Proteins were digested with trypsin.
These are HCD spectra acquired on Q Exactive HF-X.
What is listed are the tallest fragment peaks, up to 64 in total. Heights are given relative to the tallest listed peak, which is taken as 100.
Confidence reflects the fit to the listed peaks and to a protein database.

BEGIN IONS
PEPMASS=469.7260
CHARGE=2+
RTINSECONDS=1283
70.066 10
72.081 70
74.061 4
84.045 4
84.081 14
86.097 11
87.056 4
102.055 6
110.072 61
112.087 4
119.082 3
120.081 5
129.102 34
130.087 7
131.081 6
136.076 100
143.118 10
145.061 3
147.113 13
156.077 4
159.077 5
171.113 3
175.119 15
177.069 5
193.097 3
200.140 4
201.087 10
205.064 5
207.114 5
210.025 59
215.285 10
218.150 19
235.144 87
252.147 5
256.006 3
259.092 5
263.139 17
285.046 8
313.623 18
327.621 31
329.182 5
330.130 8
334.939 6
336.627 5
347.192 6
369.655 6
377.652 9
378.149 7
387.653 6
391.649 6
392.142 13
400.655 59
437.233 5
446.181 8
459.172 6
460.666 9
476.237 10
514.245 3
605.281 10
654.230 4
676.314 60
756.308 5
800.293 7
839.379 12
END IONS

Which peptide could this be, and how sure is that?
#1 VYAEEEAK - 99%

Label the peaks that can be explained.
72.081 = imm V | 84.045 = imm E-H2O | 84.081 = imm K-NH3 | 102.055 = imm E | 129.102 = y1-H2O | 130.087 = y1-NH3 | 136.076 = imm Y | 147.113 = y1 | 200.140 = y2-H2O | 201.087 = int AE | 218.150 = y2 | 235.144 = a2 | 259.092 = int EE | 263.139 = b2 | 329.182 = y3-H2O | 330.130 = int AEE | 347.192 = y3 | 459.172 = int AEEE | 476.237 = y4 | 605.281 = y5 | 676.314 = y6 | 839.379 = y7

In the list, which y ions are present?
y1, y2, y3, y4, y5, y6 and y7.

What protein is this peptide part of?
Eukaryotic initiation factor 2 alpha subunit (EIF2alpha, D7FRM5), residues 8 to 15.

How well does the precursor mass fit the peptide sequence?
theoretical_mz=469.7269; error=-1.9 ppm.